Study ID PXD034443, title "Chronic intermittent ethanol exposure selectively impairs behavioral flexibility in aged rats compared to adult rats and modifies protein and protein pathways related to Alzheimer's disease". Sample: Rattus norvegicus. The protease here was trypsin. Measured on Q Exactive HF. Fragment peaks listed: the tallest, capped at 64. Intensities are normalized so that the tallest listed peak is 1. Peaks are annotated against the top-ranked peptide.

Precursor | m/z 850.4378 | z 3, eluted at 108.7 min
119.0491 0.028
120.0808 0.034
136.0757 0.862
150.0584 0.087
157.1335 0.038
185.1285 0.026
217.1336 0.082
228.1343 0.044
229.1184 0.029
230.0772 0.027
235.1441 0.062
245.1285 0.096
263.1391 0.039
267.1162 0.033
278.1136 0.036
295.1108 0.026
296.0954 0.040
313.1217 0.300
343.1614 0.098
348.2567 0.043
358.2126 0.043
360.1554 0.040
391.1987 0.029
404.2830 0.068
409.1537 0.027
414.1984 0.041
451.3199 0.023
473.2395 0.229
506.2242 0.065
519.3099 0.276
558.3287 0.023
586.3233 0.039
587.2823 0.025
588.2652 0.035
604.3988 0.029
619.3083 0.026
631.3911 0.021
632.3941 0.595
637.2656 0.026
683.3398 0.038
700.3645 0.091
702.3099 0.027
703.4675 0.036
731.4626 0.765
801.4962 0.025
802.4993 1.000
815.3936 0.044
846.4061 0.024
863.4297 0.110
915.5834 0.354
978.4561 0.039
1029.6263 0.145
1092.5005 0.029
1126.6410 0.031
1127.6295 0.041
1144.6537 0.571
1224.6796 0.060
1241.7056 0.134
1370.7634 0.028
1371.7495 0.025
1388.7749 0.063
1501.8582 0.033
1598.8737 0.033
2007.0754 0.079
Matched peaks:
- imm F, 120.0808
- imm Y, 136.0757
- y1, 150.0584
- int. AI-CO, 157.1335
- int. AI, 185.1285
- int. PF-CO, 217.1336
- int. IN, 228.1343
- int. DI, 229.1184
- int. ND, 230.0772
- int. VY-CO, 235.1441
- int. PF, 245.1285
- int. VY, 263.1391
- int. NY, 278.1136
- y2-H2O, 295.1108
- y2, 313.1217
- int. IND, 343.1614
- int. PFI, 358.2126
- int. DPF, 360.1554
- int. LNY, 391.1987
- b1, 404.2830
- int. NYM, 409.1537
- int. AIND, 414.1984
- int. DPFI, 473.2395
- int. DLNY, 506.2242
- b2, 519.3099
- int. PFIDL, 586.3233
- a3, 604.3988
- b3, 632.3941
- int. PFIDLN, 700.3645
- a4, 703.4675
- b4, 731.4626
- b5, 802.4993
- b6, 915.5834
- b7, 1029.6263
- b8-H2O, 1126.6410
- b8-NH3, 1127.6295
- b8, 1144.6537
- b9-NH3, 1224.6796
- b9, 1241.7056
- b10-H2O, 1370.7634
- b10-NH3, 1371.7495
- b10, 1388.7749
- b11, 1501.8582
- b12-H2O, 1598.8737
- b15, 2007.0754
First choice: [TMTpro]-VDIVAINDPFIDLNYMVYM [confident]
Elemental formula: C112[13C]7H182N22[15N]2O33S2
Monoisotopic mass: 2548.2918 Da
Precursor mass error: -0.1 ppm
Explained intensity: 91%
Backbone bonds with an ion: 14 of 18
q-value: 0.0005
Precursor neutral mass: 2548.292 Da